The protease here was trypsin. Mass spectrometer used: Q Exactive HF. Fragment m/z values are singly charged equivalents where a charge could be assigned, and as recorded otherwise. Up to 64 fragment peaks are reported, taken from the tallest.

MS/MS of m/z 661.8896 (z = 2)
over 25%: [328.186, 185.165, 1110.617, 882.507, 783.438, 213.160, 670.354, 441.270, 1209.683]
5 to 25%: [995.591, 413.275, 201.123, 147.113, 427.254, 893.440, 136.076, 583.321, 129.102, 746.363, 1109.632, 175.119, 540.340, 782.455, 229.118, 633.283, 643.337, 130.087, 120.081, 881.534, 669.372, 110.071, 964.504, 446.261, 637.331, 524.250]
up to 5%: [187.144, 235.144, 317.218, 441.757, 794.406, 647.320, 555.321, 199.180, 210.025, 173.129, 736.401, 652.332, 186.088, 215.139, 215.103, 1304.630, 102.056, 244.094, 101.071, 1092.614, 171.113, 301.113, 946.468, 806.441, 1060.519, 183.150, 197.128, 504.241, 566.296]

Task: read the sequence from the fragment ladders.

The precursor ion (m/z 661.8896, charge 2+) has a neutral mass of 1321.765 Da.

y series from the C-terminal end, starting value H2O + H+ (19.018):
y1 147.113: +128.095 = K
y3 317.218: +170.105 = perhaps A + V, or G + L/I (order unknown)
y4 446.261: +129.043 = a mass that would fit E
y5 583.321: +137.060 = H
y6 670.354: +87.033 = S
y7 783.438: +113.084 = L/I
y8 882.507: +99.069 = V
y9 995.591: +113.084 = L/I
y10 1110.617: +115.026 = D
y11 1209.683: +99.066 = V
Gap between the last y ion and the whole peptide (MH+): 113.09 = L/I

The b ions, taken from the N-terminus, build up from a proton (1.007):
b2 213.160: +212.153 = perhaps L/I + V (order unknown)
b3 328.186: +115.026 = D
b4 441.270: +113.084 = L/I
b5 540.340: +99.070 = V

That gives LVDLVLSH[129.043 Da][170.105 Da]K; these steps do not settle the rest. Read L as L or I.

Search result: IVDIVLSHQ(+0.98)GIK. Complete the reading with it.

129.043 Da is Q(+0.98), whose residues add up to 129.043.
170.105 Da is GI, whose residues add up to 170.106.
The peptide's calculated mass is 1321.761 Da.

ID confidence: 99%
Assignments:
147.113 y1
317.218 y3
446.261 y4
583.321 y5
670.354 y6
783.438 y7
882.507 y8
441.757 y8++
995.591 y9
1110.617 y10
1209.683 y11
213.160 b2
328.186 b3
441.270 b4
540.340 b5
129.102 y1-H2O
130.087 y1-NH3
566.296 y5-NH3
1092.614 y10-H2O
185.165 a2
413.275 a4
171.113 int GI
173.129 int LS-CO
201.123 int LS
215.103 int VD
229.118 int DI
427.254 int VDIV
110.071 H immonium